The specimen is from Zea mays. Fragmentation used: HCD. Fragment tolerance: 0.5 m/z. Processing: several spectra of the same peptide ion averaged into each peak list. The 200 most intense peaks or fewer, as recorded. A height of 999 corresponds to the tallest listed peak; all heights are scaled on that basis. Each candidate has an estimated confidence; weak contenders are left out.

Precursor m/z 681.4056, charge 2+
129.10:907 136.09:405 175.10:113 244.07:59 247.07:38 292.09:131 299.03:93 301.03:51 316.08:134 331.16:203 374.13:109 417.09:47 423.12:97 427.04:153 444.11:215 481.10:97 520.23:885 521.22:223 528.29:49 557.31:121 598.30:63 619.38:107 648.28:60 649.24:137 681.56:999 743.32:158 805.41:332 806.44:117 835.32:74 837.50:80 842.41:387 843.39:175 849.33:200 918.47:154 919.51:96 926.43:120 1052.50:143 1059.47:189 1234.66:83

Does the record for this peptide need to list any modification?
The answer is no.

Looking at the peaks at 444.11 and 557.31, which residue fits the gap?
The gap is 113.20, which matches leucine or isoleucine (L/I), residue mass 113.08.

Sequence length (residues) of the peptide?
Residue count: 12.

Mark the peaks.
mz,ion
423.12,y3 +IYK
520.23,y4 +P
619.38,y5 +V
805.41,y7 +SV
918.47,y8 +I
331.16,b3 +KSD
444.11,b4 +I
557.31,b5 +I
743.32,b7 +SV
842.41,b8 +V
1052.50,b10 +PI
129.10,y1-H2O
292.09,y2-H2O
427.04,b4-NH3
136.09,imm Y
521.22,y4 M+1
806.44,y7 M+1
843.39,b8 M+1
919.51,y8 M+1

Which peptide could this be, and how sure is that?
KSDIISVVPIYK, probability 99%

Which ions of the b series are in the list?
b3, b4, b5, b7, b8 and b10.

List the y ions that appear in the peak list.
y3, y4, y5, y7 and y8.

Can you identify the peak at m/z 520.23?
m/z 520.23 is y4: the last 4 residues (PIYK), charge 1+.